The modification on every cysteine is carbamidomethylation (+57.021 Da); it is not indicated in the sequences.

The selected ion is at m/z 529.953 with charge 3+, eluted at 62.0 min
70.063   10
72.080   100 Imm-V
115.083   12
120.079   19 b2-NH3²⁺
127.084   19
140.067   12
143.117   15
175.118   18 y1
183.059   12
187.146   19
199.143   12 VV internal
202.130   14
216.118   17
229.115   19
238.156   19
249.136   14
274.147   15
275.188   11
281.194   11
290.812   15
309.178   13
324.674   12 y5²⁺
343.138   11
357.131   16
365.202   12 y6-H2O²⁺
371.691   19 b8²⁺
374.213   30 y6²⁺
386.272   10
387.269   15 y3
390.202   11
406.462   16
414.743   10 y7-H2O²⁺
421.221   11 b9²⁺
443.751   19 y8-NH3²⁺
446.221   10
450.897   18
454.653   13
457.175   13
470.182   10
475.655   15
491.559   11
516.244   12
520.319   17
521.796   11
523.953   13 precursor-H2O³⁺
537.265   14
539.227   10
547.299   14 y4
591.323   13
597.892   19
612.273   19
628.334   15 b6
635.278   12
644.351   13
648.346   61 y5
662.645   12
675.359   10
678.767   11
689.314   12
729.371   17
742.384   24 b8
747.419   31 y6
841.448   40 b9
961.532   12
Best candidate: VRGDSIGGVVTCIVR
Probability correct: 90%
PTMs: only the fixed ones
Molecular formula: C66H118N22O21S
Theoretical neutral mass: 1586.8563 Da
Explained intensity: 44%
Bonds covered: 7 of 14
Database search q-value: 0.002
Neutral mass: 1586.837 Da

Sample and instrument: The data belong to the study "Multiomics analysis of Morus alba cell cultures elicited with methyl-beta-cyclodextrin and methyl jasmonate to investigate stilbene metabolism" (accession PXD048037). Sample: Morus alba. Sample conditions: material: suspension culture cells; extract: total protein, phenol extraction, tryptic digest. The peptides result from digestion with trypsin. Spectra were recorded on 6550 iFunnel Q-TOF LC/MS using CID fragmentation.